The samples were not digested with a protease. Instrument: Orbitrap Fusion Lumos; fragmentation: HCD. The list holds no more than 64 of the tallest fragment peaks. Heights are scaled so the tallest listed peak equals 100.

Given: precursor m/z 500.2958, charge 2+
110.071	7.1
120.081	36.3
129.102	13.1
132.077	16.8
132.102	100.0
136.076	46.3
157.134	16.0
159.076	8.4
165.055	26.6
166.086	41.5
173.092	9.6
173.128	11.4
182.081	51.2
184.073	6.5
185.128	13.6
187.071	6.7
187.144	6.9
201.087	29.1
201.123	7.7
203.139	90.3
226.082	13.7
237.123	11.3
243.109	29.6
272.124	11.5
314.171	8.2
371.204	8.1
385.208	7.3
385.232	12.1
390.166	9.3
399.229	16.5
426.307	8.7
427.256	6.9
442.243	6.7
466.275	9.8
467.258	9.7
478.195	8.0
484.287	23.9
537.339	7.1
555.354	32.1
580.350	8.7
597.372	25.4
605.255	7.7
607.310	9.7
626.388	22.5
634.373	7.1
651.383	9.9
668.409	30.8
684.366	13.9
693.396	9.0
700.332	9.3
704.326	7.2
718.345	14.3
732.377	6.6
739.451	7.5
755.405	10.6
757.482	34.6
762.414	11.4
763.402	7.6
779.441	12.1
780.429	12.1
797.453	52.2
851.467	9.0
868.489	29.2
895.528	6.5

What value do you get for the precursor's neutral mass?
First m/z − 1.00728, then × 2: 998.577 Da.

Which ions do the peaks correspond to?
132.102 = y1 +L, 203.139 = y2 +A, 757.482 = y7, 243.109 = b2 +NQ, 371.204 = b3 +K, 484.287 = b4 +L, 597.372 = b5 +L, 668.409 = b6 +A, 797.453 = b7 +E, 399.229 = b7(2+), 868.489 = b8 +A, 185.128 = y2-18, 314.171 = y3-18, 385.208 = y4-18, 226.082 = b2-17, 466.275 = b4-18, 467.258 = b4-17, 580.350 = b5-17, 651.383 = b6-17, 779.441 = b7-18, 780.429 = b7-17, 851.467 = b8-17, 173.092 = int(AE-28), 201.087 = int(AE), 272.124 = int(AEA), 426.307 = int(KLLA), 427.256 = int(LLAE)

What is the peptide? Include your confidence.
NQKLLAEAL
Match confidence: very high